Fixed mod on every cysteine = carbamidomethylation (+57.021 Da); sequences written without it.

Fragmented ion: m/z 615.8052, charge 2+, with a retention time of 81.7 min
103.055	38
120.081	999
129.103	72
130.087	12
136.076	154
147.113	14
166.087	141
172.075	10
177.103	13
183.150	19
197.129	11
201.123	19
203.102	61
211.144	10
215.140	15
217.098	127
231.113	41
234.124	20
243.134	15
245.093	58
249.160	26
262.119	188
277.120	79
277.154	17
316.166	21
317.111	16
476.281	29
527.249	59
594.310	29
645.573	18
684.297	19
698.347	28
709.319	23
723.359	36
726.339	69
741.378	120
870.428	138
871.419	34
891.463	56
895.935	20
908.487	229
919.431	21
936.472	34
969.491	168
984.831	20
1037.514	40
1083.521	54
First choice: FNVETLPLEF and a sodium ion in place of a proton (+21.982 Da), position not fixed by the fragments
Match probability: 0.90
Source protein: DUF2846 domain-containing protein (FUT82_07675, A0A0B7GV89)
Fragment matches: 120.081 imm. F, 166.087 y1, 183.150 int LP-28, 197.129 int TL-18, 211.144 int LP, 215.140 int TL, 234.124 a2, 245.093 b2-17, 262.119 b2, 317.111 y2, 527.249 y4, 741.378 y6, 870.428 y7, 969.491 y8, 1083.521 y9

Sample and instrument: Experimental condition: material: cell pellet. enzyme=trypsin. For these measurements the instrument was Q Exactive.